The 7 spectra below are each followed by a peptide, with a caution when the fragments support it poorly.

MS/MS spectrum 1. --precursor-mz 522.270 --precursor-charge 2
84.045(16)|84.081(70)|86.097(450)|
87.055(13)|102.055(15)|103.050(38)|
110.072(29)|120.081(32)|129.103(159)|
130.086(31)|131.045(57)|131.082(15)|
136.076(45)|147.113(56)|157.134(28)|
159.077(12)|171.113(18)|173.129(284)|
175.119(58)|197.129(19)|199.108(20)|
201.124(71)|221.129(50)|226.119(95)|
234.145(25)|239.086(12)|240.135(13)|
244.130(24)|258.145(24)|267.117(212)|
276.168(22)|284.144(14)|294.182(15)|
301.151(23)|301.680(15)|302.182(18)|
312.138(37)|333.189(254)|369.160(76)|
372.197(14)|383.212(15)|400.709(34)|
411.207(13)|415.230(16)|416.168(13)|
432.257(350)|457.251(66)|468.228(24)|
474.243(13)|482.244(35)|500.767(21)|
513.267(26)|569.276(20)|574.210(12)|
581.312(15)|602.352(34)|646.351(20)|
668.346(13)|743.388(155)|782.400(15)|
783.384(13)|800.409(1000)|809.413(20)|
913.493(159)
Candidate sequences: none found

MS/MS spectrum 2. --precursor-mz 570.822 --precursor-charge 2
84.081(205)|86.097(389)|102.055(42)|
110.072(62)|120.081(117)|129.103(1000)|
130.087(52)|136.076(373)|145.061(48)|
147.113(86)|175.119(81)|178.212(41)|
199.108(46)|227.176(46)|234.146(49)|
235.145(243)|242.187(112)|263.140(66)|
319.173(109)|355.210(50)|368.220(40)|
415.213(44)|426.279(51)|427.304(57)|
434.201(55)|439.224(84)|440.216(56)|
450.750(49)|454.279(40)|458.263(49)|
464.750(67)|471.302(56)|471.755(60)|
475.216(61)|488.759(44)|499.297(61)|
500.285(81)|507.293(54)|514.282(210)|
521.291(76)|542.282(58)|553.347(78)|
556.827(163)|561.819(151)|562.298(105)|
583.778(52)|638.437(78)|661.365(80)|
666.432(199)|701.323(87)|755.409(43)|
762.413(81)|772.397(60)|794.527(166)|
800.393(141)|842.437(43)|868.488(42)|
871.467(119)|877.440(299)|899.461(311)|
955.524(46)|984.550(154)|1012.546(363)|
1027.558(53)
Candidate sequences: no reliable match

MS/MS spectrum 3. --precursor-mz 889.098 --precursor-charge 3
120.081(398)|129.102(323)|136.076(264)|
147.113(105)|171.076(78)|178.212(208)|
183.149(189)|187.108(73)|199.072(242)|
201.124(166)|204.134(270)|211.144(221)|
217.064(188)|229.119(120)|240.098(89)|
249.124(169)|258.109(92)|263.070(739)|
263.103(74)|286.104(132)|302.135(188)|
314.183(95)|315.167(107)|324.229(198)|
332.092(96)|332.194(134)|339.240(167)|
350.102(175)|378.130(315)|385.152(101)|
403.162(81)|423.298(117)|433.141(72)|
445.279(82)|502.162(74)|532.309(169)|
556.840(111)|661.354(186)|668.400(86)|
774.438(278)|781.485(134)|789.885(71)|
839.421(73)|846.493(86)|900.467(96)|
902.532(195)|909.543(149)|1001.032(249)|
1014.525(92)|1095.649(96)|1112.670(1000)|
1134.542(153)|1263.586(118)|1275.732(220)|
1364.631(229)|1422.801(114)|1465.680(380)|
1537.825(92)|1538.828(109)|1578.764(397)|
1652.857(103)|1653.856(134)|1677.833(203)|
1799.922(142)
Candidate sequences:
1) M(ox)DSTSVDIFDDFYPLKIESLQGK via the M+1 peak: 0.99
Assignments:
- y1, 147.113
- y2, 204.134
- y3, 332.194
- y4, 445.279
- y5, 532.309
- y6, 661.354
- y7, 774.438
- y8, 902.532
- y10, 1112.670
- y10^2+, 556.840
- y11, 1275.732
- y12, 1422.801
- y13, 1537.825
- y14, 1652.857
- y15, 1799.922
- y15^2+, 900.467
- y17^2+, 1014.525
- b2, 263.070
- b3, 350.102
- y1-H2O, 129.102
- y2-NH3, 187.108
- y3-H2O, 314.183
- y3-NH3, 315.167
- y10-NH3, 1095.649
- b2-CH4SO, 199.072
- b3-CH4SO, 286.104
- b3-H2O, 332.092
- b4-H2O, 433.141
- internal PL-CO, 183.149
- internal SL, 201.124
- internal PL, 211.144
- internal DI, 229.119
- internal FD, 263.103
- internal SVD, 302.135
- internal PLK, 339.240
- internal FDD, 378.130
- internal PLKIES, 668.400
- imm(F), 120.081
- imm(Y), 136.076
- y13 isotope, 1538.828
- y14 isotope, 1653.856

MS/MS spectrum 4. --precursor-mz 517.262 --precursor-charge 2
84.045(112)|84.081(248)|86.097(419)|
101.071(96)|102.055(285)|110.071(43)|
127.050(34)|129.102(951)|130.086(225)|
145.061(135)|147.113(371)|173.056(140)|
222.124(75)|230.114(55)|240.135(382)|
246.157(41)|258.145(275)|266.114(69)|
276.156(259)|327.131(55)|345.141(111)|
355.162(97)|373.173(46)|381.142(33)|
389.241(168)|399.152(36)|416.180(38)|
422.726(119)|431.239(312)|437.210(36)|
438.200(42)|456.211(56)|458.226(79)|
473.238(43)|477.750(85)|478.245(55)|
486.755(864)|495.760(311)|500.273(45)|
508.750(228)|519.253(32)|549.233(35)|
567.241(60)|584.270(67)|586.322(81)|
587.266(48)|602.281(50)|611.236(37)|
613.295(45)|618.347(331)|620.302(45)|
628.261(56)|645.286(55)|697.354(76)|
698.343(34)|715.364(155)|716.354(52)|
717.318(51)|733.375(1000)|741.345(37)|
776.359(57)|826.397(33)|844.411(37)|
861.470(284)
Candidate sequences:
1) TGAN(deam)RTIDGK: 0.85
Assignments:
- y1, 147.113
- b3, 230.114
- b4, 345.141
- y1-H2O, 129.102
- y1-NH3, 130.086
- y5-H2O^2+, 258.145
- y9-NH3^2+, 458.226
- b4-H2O, 327.131
- b7-NH3, 698.343
- precursor-NH3^2+, 508.750
- imm(K-NH3), 84.081
- imm(L/I), 86.097

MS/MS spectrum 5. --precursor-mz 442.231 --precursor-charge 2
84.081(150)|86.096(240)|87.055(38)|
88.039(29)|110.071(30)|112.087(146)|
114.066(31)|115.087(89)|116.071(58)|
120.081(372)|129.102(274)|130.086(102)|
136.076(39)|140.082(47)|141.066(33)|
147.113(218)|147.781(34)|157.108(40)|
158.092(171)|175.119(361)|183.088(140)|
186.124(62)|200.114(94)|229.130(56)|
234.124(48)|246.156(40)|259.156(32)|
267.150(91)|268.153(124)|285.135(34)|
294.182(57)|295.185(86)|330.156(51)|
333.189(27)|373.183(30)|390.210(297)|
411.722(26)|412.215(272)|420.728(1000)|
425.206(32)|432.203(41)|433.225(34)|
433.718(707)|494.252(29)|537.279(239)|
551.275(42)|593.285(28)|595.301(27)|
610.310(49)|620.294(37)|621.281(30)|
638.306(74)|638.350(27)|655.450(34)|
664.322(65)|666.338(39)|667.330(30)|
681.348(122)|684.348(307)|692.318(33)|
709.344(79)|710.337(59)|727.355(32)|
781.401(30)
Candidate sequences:
1) (ac)-RFFGSAR via the M+1 peak: 0.90
Assignments:
- y1, 175.119
- y2, 246.156
- y3, 333.189
- y4, 390.210
- y5, 537.279
- y6, 684.348
- y1-H2O, 157.108
- y1-NH3, 158.092
- y2-NH3, 229.130
- y4-NH3, 373.183
- y6-H2O, 666.338
- precursor-NH3^2+, 433.225
- imm(R-NH3), 112.087
- imm(F), 120.081
- y6-H2O isotope, 667.330

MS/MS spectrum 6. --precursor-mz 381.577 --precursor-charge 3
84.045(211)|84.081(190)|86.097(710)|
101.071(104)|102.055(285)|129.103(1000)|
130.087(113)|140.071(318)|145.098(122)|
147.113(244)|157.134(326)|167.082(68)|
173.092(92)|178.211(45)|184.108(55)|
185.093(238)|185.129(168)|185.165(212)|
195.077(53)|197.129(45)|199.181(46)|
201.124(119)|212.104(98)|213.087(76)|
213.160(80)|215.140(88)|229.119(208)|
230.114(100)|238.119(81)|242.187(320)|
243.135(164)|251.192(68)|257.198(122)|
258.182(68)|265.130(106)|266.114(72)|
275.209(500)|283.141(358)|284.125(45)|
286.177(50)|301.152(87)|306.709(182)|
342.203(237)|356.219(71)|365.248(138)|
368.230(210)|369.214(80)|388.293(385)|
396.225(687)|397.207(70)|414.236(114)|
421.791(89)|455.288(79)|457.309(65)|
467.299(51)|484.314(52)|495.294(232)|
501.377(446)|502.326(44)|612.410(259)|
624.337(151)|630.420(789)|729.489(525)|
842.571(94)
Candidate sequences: no reliable match

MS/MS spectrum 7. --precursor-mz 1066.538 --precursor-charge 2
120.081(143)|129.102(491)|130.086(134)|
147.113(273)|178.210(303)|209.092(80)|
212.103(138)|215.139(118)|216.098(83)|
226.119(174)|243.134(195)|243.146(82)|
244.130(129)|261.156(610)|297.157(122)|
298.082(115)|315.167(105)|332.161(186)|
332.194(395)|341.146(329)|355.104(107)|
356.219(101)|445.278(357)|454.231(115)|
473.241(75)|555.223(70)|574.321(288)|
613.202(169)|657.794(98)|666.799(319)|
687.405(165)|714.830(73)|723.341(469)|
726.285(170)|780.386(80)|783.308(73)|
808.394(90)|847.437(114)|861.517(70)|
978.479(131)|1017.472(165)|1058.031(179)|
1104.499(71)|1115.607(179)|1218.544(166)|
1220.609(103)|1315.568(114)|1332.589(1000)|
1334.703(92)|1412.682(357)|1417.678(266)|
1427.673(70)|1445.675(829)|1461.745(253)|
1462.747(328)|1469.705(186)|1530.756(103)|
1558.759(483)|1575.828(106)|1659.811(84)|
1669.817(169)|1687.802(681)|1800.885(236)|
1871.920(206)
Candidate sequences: none found

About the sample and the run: The analysed material came from Borreliella burgdorferi.